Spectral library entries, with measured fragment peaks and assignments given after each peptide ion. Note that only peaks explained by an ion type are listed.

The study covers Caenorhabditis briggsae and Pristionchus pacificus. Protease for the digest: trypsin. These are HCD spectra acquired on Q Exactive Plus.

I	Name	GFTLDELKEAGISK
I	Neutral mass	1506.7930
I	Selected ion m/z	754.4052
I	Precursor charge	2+
#M/Z	Height	Annotation
120.081	20	imm. F
129.102	35	y1-18
130.087	15	y1-17
147.113	38	y1
177.102	45	a2
187.144	14	TL-28 internal
201.124	8	IS internal
205.097	46	b2
215.139	9	TL internal
216.134	17	y2-18
234.145	100	y2
288.135	34	b3-18
306.145	80	b3
330.166	13	TLD internal
347.228	6	y3
391.235	4	a4
401.219	21	b4-18
404.250	21	y4
419.228	5	b4
475.288	27	y5
478.778	5	y9-18^2
487.781	5	y9^2
516.245	9	b5-18
534.256	7	b5
545.294	19	y10^2
586.319	6	y6-18
601.836	40	y11^2
604.332	28	y6
643.356	12	y12-18^2
645.283	10	b6-18
652.359	81	y12^2
663.296	10	b6
725.894	12	y13^2
732.426	40	y7
745.399	55	precursor-18^2
748.384	5	a7
758.376	6	b7-18
776.383	9	b7
845.508	28	y8
974.553	34	y9
1033.521	11	b9
1072.561	5	y10-17
1089.581	75	y10
1104.562	10	b10
1161.582	15	b11
1202.661	33	y11
1274.665	19	b12
1303.709	20	y12
1361.695	6	b13
Estimated confidence: high, 99%

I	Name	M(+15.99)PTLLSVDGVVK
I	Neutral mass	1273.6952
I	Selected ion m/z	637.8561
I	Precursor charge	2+
#M/Z	Height	Annotation
120.048	7	a1
129.103	23	y1-18
130.087	15	y1-17
147.113	49	y1
171.113	7	PT-28 internal
171.149	7	VV-28 internal
173.129	7	LS-28 internal
181.097	70	b2-64
187.144	17	TL-28 internal
197.129	10	TL-18 internal
199.108	8	PT internal
199.145	6	VV internal
201.124	7	LS internal
215.139	16	TL internal
217.101	20	a2
245.096	99	b2
246.181	41	y2
282.145	11	b3-64
328.133	18	b3-18
346.144	20	b3
395.229	7	b4-64
402.271	33	y4
431.233	7	a4
441.217	21	b4-18
459.227	20	b4
506.806	6	y10-18^2
508.316	6	b5-64
517.299	20	y5
564.338	24	y11^2
572.313	14	b5
605.856	100	precursor-64^2
616.367	23	y6
628.850	47	precursor-18^2
703.398	99	y7
816.483	92	y8
929.567	40	y9
1012.611	17	y10-18
1029.529	5	b10
1030.618	41	y10
1127.669	22	y11
Estimated confidence: high, 99%

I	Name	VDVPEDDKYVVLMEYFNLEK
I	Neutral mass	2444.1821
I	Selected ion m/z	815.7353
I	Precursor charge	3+
#M/Z	Height	Annotation
185.165	8	VL-28 internal
187.108	22	a2
199.108	8	PE-28 internal
213.160	8	VL internal
215.103	82	b2
217.137	15	LM-28 internal
227.103	9	PE internal
245.132	9	LM internal
258.145	8	y2-18
261.091	12	ME internal
276.156	14	y2
286.176	11	a3
314.171	34	b3
342.130	10	PED internal
389.239	13	y3
457.158	14	PEDD internal
503.284	23	y4
580.778	13	b10^2
585.249	19	PEDDK internal
630.307	9	b11^2
650.353	29	y5
711.348	14	y17^3
748.315	15	PEDDKY internal
813.416	56	y6
898.424	8	b8
942.457	85	y7
1061.481	22	b9
1066.520	100	y17^2
1073.498	94	y8
1116.046	8	y18^2
1160.550	35	b10
1186.582	53	y9
1259.618	28	b11
1285.652	33	y10
1384.723	12	y11
1547.779	10	y12
Estimated confidence: high, 99%